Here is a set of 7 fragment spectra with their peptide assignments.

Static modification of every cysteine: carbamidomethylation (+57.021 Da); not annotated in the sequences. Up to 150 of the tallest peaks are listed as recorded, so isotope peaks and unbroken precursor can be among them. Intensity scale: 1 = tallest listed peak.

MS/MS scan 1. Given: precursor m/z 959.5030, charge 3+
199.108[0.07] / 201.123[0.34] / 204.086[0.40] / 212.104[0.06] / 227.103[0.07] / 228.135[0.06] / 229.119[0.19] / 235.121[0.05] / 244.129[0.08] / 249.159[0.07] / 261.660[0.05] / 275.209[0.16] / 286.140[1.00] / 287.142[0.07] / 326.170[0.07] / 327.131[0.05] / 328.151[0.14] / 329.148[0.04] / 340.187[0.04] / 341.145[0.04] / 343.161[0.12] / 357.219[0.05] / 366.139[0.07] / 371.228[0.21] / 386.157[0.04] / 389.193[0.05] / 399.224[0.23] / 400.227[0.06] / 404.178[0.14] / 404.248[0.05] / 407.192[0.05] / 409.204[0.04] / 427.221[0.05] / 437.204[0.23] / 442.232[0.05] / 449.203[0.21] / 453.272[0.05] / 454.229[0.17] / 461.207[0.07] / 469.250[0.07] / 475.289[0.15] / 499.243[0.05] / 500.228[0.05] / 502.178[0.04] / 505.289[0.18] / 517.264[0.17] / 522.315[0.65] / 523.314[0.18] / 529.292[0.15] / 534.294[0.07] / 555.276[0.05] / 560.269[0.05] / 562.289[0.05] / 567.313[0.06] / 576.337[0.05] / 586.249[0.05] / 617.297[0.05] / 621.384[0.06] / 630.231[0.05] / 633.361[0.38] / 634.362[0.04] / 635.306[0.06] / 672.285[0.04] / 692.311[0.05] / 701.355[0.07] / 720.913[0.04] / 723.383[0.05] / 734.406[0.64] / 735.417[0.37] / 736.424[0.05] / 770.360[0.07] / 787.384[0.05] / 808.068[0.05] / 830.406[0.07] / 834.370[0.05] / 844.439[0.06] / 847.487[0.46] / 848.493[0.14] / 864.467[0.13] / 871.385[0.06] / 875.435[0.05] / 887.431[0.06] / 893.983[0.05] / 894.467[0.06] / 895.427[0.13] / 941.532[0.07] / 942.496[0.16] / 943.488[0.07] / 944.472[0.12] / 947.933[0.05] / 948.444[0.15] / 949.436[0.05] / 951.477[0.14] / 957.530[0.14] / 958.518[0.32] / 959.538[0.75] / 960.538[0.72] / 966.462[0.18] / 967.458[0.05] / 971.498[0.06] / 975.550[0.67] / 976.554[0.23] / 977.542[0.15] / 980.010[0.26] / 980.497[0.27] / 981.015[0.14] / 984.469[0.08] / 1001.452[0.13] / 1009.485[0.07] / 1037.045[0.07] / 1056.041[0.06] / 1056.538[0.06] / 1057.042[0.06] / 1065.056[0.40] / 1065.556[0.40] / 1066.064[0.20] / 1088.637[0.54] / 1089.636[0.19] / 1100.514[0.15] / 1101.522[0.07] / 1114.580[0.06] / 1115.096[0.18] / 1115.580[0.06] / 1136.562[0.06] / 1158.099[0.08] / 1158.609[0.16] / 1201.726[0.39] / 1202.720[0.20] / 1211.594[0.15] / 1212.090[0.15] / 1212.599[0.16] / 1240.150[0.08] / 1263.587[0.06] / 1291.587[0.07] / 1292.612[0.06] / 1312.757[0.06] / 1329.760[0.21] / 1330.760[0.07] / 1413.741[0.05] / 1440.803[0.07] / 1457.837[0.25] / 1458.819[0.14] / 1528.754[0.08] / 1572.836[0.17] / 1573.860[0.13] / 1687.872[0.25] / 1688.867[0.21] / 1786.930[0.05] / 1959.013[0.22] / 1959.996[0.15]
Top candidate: GIDIYSVGIGDVDDQQLIQITGTAEKK 99%
Explained peaks: int ID-CO = 201.12, int GIG = 228.14, int ID = 229.12, int SVG = 244.13, y2 = 275.21, b3 = 286.14, b3 13C = 287.14, int GIGD = 343.16, a4 = 371.23, b4 = 399.22, b4 13C = 400.23, y3 = 404.25, int YSVG = 407.19, y4 = 475.29, a5 = 534.29, b5 = 562.29, y5 = 576.34, y6 = 633.36, y6 13C = 634.36, y13-NH3++ = 720.91, y7 = 734.41, b8-H2O = 787.38, y15++ = 844.44, y8 = 847.49, y8 13C = 848.49, y16++ = 893.98, y17-H2O++ = 942.50, y17++ = 951.48, y9-H2O = 957.53, y18-NH3++ = 971.50, y9 = 975.55, y9 13C = 976.55, y18++ = 980.01, y20-H2O++ = 1056.04, y20-H2O++ 13C = 1056.54, y20-H2O++ 13C2 = 1057.04, y20++ = 1065.06, y20++ 13C = 1065.56, y20++ 13C2 = 1066.06, y10 = 1088.64, y10 13C = 1089.64, y21++ = 1114.58, y22++ = 1158.10, y22++ 13C = 1158.61, y11 = 1201.73, y11 13C = 1202.72, y12-NH3 = 1312.76, y12 = 1329.76, y12 13C = 1330.76, y13-NH3 = 1440.80, y13 = 1457.84, y14 = 1572.84, y15 = 1687.87, y15 13C = 1688.87, y16 = 1786.93, y18 = 1959.01

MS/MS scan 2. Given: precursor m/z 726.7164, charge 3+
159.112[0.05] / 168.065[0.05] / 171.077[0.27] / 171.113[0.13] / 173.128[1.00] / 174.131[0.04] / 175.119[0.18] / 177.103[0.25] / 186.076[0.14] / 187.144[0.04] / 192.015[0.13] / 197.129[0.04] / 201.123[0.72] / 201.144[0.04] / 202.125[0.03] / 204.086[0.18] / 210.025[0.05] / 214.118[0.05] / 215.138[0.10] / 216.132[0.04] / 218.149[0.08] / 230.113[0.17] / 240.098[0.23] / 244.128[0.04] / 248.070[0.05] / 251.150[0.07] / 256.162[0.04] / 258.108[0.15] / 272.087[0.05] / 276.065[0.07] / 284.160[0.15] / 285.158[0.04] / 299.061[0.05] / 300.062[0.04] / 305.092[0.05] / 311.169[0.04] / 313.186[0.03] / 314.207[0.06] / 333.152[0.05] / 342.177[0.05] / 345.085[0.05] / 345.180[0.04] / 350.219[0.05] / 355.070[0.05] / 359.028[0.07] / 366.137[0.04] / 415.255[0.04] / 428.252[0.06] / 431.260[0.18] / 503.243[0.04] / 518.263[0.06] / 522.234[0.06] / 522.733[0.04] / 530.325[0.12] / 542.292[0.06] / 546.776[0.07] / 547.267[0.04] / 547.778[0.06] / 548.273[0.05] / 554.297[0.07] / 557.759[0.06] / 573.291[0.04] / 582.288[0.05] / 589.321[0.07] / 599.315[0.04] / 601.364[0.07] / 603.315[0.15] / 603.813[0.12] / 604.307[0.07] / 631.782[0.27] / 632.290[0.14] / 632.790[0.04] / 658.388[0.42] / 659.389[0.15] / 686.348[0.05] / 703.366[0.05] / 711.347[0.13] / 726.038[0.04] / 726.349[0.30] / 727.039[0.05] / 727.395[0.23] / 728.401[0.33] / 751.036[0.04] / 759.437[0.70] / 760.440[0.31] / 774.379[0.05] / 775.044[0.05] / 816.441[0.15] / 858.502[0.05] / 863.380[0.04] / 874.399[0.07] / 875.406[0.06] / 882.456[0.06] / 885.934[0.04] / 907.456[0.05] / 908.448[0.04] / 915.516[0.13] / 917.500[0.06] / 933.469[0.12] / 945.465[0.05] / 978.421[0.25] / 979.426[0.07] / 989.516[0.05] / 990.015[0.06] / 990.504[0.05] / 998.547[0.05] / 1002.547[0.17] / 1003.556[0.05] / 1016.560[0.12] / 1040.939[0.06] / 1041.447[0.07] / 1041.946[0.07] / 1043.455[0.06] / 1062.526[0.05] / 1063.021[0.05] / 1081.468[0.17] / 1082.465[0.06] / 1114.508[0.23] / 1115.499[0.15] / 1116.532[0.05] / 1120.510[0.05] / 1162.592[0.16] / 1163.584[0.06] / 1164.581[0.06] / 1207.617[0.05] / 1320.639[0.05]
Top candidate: TVLTGTKDTVCSGVTGAVNVAK 99%
Explained peaks: y3++ = 159.11, int AV = 171.11, a2 = 173.13, a2 13C = 174.13, int LT-CO = 187.14, int LT-H2O = 197.13, b2 = 201.12, b2 13C = 202.13, int VN = 214.12, int LT = 215.14, y4++ = 216.13, y2 = 218.15, int TGA = 230.11, int KD = 244.13, int CS = 248.07, int CSG = 305.09, int VNV = 313.19, b3 = 314.21, int GAVN = 342.18, b4 = 415.26, y4 = 431.26, y5 = 530.33, y12-NH3++ = 573.29, y6 = 601.36, y7 = 658.39, y7 13C = 659.39, y8 = 759.44, y8 13C = 760.44, b8 = 816.44, y9 = 858.50, y18++ = 882.46, y10 = 915.52, b9 = 917.50, y20++ = 989.52, y20++ 13C = 990.02, b10-H2O = 998.55, y11 = 1002.55, y11 13C = 1003.56, b10 = 1016.56, y12 = 1162.59, b13 = 1320.64

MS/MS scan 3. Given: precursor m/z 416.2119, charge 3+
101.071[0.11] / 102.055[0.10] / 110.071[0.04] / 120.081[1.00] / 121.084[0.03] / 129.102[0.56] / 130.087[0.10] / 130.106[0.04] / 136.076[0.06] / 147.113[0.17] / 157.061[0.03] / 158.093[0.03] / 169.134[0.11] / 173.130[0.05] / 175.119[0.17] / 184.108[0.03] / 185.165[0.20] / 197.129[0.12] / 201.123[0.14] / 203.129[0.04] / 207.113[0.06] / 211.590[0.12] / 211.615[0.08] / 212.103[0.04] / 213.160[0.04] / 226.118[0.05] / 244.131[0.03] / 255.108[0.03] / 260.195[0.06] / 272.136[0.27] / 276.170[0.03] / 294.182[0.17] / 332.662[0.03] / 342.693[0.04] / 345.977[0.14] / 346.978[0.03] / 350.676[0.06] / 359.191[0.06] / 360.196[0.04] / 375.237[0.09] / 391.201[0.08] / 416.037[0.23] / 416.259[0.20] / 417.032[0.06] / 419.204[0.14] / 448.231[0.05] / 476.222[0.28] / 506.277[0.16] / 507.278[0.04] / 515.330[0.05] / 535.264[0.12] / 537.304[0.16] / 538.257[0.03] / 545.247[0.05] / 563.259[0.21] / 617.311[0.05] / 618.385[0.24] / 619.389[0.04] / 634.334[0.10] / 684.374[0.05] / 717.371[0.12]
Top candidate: RDFGSFDKFK 99%
Explained peaks: imm F = 120.08, imm F 13C = 121.08, y1-H2O = 129.10, y1-NH3 = 130.09, y1-H2O 13C = 130.11, y1 = 147.11, y3-NH3++ = 203.13, int DK = 244.13, b2-NH3 = 255.11, b2 = 272.14, y2-H2O = 276.17, y2 = 294.18, y5++ = 342.69, int FDK = 391.20, b3 = 419.20, a4 = 448.23, b4 = 476.22, a5 = 535.26, y4 = 537.30, b5-H2O = 545.25, b5 = 563.26, y5 = 684.37

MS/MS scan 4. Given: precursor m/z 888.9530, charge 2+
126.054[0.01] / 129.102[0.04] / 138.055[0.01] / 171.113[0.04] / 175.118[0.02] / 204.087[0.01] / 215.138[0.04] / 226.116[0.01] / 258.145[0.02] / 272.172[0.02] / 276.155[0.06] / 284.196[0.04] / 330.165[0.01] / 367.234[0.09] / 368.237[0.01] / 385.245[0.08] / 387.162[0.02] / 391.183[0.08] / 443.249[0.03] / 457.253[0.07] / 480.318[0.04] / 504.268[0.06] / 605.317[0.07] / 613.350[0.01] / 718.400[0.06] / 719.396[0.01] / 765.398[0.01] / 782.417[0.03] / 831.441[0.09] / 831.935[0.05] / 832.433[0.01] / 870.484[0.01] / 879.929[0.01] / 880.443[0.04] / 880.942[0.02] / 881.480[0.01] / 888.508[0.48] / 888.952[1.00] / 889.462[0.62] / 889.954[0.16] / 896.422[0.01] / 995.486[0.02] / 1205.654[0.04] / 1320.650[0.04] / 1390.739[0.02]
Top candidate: DRDGQPQVVPVEGPQR 90%
Explained peaks: y1 = 175.12, b3 = 387.16, y4 = 457.25, y7-NH3 = 765.40, y7 = 782.42, y15++ = 831.44, y15++ 13C = 831.94, y15++ 13C2 = 832.43, p-H2O++ = 879.93, p-NH3++ = 880.44, p-NH3++ 13C = 880.94, y8 = 881.48, p++ = 888.95, b8 = 896.42, b9 = 995.49, y11 = 1205.65, b12 = 1320.65, y13 = 1390.74

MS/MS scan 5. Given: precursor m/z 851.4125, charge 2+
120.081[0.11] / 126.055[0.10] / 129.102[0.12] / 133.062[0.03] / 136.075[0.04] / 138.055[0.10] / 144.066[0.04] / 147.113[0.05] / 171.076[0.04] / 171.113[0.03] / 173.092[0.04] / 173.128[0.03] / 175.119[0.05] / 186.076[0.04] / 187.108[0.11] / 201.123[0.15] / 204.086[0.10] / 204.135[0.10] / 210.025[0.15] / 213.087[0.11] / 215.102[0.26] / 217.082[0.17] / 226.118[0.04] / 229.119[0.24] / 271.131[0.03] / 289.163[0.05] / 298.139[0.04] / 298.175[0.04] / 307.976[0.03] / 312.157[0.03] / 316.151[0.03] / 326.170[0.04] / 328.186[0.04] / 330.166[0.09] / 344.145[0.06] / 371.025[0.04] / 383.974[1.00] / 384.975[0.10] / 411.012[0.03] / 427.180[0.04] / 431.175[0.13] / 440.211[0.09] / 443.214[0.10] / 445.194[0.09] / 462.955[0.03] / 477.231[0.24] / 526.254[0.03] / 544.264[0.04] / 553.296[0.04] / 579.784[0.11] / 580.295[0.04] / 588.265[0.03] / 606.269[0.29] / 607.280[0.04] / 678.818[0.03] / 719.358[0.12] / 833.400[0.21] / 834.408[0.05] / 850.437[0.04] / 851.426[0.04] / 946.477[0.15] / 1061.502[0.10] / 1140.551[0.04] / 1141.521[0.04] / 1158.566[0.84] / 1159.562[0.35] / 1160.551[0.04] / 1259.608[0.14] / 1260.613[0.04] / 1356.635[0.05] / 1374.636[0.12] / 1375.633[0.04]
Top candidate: VDIDTPDINIEGSEGK 99%
Explained peaks: y1-H2O = 129.10, y1 = 147.11, a2 = 187.11, int DI-CO = 201.12, y2 = 204.14, int PD = 213.09, b2 = 215.10, int DT = 217.08, int DI = 229.12, int IDT-H2O = 312.16, y3-NH3 = 316.15, int PDI = 326.17, b3 = 328.19, int IDT = 330.17, int DID = 344.15, int PDIN = 440.21, b4 = 443.21, int DIDT = 445.19, y5 = 477.23, b5-H2O = 526.25, b5 = 544.26, int PDINI = 553.30, y11++ = 579.78, y6-H2O = 588.27, y6 = 606.27, y13-H2O++ = 678.82, y7 = 719.36, y8 = 833.40, y8 13C = 834.41, y9 = 946.48, y10 = 1061.50, y11-H2O = 1140.55, y11-NH3 = 1141.52, y11 = 1158.57, y11 13C = 1159.56, y12 = 1259.61, y12 13C = 1260.61, y13-H2O = 1356.64, y13 = 1374.64, y13 13C = 1375.63

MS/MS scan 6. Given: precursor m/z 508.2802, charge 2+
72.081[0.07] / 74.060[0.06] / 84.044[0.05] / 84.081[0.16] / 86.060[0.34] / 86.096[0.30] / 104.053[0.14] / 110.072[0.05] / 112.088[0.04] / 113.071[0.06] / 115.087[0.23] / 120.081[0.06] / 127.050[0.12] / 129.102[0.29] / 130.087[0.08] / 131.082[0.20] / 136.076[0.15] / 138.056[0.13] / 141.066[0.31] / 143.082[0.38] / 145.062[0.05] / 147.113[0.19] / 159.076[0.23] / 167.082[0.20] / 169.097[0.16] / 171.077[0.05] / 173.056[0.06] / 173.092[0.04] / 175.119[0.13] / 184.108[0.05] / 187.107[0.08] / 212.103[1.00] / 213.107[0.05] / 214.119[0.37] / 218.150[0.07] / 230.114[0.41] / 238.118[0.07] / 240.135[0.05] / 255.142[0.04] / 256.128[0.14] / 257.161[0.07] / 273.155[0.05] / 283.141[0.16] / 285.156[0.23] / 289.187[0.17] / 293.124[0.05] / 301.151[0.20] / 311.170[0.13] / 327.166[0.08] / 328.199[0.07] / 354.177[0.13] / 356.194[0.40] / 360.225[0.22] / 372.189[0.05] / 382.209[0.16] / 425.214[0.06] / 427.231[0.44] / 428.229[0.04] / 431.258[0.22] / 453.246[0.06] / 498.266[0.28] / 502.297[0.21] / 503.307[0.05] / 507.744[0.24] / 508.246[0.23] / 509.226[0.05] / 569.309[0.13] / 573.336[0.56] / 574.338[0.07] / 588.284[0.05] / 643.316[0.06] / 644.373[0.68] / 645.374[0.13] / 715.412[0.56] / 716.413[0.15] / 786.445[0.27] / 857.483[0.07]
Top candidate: GTAAAAAAAAAAK 99%
Explained peaks: imm T = 74.06, imm K-NH3 = 84.08, int AA-CO = 115.09, y1-H2O = 129.10, y1-NH3 = 130.09, a2 = 131.08, b2-H2O = 141.07, int AA = 143.08, y1 = 147.11, b2 = 159.08, int TA = 173.09, b3-H2O = 212.10, b3-H2O 13C = 213.11, int AAA = 214.12, y2 = 218.15, b3 = 230.11, a4 = 273.16, b4-H2O = 283.14, int AAAA = 285.16, y3 = 289.19, b4 = 301.15, b5-H2O = 354.18, y4 = 360.23, b5 = 372.19, b6-H2O = 425.21, y5 = 431.26, y6 = 502.30, y7 = 573.34, y7 13C = 574.34, y8 = 644.37, y8 13C = 645.37, y9 = 715.41, y9 13C = 716.41, y10 = 786.45, y11 = 857.48

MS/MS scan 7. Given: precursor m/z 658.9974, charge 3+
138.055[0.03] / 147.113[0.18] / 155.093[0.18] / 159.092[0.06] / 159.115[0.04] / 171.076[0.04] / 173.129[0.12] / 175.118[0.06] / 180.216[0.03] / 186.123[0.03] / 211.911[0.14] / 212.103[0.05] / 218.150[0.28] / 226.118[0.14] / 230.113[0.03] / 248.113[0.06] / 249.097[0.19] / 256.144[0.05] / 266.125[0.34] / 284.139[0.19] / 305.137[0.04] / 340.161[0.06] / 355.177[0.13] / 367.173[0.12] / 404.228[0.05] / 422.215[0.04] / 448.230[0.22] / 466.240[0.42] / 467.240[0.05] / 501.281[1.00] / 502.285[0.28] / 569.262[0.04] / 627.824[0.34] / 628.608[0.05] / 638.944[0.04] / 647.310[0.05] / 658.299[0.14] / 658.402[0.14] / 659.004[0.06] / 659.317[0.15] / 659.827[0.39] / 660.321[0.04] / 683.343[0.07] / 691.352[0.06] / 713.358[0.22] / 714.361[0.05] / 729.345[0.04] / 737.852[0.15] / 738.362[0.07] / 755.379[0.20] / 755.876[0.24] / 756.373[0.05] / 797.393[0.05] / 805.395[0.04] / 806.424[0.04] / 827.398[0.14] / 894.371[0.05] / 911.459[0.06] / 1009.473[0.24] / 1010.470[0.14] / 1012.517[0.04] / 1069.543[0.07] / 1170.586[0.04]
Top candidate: HQTVPQNTGGKNPDPWAK 99%
Explained peaks: y1 = 147.11, imm W = 159.09, int GK = 186.12, int NP = 212.10, y2 = 218.15, int PQ = 226.12, int QT = 230.11, b2-H2O = 248.11, b2-NH3 = 249.10, int PW-CO = 256.14, b2 = 266.13, int PW = 284.14, int PQN = 340.16, int PWA = 355.18, b3 = 367.17, y3 = 404.23, b4-H2O = 448.23, b4 = 466.24, b4 13C = 467.24, y4 = 501.28, y4 13C = 502.29, b6 = 691.35, y6 = 713.36, y6 13C = 714.36, b14-NH3++ = 729.35, b14++ = 737.85, y14++ = 755.38, y14++ 13C = 755.88, y14++ 13C2 = 756.37, b7 = 805.40, y7 = 827.40, y9 = 1012.52, y10 = 1069.54, y11 = 1170.59

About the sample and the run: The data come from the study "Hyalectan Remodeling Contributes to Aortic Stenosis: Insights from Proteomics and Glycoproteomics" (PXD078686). The sample was taken from Homo sapiens. enzyme=trypsin. The spectra come from Q Exactive HF, and fragmentation was by HCD.